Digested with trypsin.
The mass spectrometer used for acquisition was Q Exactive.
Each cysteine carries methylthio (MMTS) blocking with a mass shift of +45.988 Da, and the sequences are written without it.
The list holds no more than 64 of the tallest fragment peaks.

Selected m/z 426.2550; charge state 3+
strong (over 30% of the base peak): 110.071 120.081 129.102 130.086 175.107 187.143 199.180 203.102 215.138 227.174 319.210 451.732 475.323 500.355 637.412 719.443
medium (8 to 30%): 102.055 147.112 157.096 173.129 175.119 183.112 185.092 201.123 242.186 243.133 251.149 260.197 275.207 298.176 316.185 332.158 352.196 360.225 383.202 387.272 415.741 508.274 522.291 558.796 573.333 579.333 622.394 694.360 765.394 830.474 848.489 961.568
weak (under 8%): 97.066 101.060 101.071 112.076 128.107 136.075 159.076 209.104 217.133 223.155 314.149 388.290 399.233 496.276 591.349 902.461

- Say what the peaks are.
  147.11 -> y1 +K, 275.21 -> y2 +K, 388.29 -> y3 +L, 475.32 -> y4 +S, 622.39 -> y5 +F, 719.44 -> y6 +P, 360.23 -> y6^2, 848.49 -> y7 +E, 961.57 -> y8 +L, 203.10 -> b2 +TT, 316.19 -> b3 +L, 129.10 -> y1-18, 130.09 -> y1-17, 830.47 -> y7-18, 415.74 -> y7-18^2, 185.09 -> b2-18, 298.18 -> b3-18, 175.11 -> a2, 314.15 -> int PFS-18, 332.16 -> int PFS, 102.06 -> immonium E, 120.08 -> immonium F

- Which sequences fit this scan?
  TTLLEPFSLKK
Assignment confidence: 0.99

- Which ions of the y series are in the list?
  y1, y2, y3, y4, y5, y6, y7 and y8.

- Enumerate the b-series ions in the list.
  b2 and b3.